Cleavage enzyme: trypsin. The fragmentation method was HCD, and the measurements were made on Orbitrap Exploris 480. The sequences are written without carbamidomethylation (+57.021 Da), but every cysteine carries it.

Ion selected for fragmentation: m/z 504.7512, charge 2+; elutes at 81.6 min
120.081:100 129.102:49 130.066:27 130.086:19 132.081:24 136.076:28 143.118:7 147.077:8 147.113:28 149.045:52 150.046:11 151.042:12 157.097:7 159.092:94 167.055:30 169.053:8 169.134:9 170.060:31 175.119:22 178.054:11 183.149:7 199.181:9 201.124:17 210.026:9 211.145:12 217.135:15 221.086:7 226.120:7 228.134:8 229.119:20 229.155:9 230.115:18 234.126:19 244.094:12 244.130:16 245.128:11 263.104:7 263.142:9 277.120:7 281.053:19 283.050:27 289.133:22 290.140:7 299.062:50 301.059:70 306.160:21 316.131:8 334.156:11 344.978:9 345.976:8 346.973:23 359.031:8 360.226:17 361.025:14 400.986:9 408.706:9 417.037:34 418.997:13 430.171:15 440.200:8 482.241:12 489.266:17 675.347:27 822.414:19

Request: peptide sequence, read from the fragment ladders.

The neutral mass is 1007.488 Da for the 2+ precursor at m/z 504.7512.

y ions read from the C-terminal end; the starting point is water plus a proton (19.018):
y1 147.113: +128.095 = K
y3 360.226: +213.113 = a gap that could be G + R, or N + V
y4 489.266: +129.040 = E
y5 675.347: +186.081 = W
y6 822.414: +147.067 = F
Last y ion to whole peptide (MH+): 186.08 = W

So far the sequence reads WFWE(213.113 Da)K, with masses in place of the unread parts.

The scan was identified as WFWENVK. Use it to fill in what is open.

- NV: calculated 213.111, observed 213.113
The whole peptide comes to 1007.487 Da, against 1007.488 measured.

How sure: 0.99
Fragment assignments: 120.081 (imm(F)); 129.102 (y1-H2O); 130.086 (y1-NH3); 147.113 (y1); 159.092 (imm(W)); 229.155 (y2-NH3); 306.160 (a2); 334.156 (b2); 360.226 (y3); 430.171 (int WEN); 489.266 (y4); 675.347 (y5); 822.414 (y6)